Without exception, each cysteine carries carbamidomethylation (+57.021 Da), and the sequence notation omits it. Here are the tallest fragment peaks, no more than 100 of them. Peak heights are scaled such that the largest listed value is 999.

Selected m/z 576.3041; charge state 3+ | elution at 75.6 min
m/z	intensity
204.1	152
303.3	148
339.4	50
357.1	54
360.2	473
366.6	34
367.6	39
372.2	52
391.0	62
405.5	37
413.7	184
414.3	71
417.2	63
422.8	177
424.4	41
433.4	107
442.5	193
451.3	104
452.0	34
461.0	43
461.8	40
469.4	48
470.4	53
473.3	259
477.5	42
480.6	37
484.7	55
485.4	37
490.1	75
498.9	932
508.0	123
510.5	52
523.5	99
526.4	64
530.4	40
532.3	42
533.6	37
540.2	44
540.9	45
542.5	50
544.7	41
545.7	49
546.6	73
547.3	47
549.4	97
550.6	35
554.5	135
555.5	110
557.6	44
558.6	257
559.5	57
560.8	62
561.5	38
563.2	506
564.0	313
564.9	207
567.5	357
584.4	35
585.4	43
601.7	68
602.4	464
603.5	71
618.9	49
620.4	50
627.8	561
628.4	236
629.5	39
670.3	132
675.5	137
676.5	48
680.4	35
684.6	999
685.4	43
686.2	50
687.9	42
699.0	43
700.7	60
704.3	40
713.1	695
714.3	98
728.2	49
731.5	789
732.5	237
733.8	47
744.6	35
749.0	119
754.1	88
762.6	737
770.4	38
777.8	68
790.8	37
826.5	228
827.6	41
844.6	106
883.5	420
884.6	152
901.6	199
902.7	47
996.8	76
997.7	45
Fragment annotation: none made
Top candidate: unknown
Neutral mass: 1725.890 Da

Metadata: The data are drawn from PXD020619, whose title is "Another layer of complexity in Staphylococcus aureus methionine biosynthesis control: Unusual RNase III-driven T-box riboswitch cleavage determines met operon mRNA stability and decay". Species sampled: Staphylococcus aureus subsp. aureus str. Newman. Recorded for this sample: strain: Newman; material: cells; medium: chemically defined medium without methionine; treatment: methionine addition after methionine deprivation; dose: 10 mM methionine; time: 60 min after methionine addition; method: Orbitrap Elite, label-free. Protease used: trypsin. Note that fragmentation was by CID. Expect fragment mass errors of up to 0.5 m/z.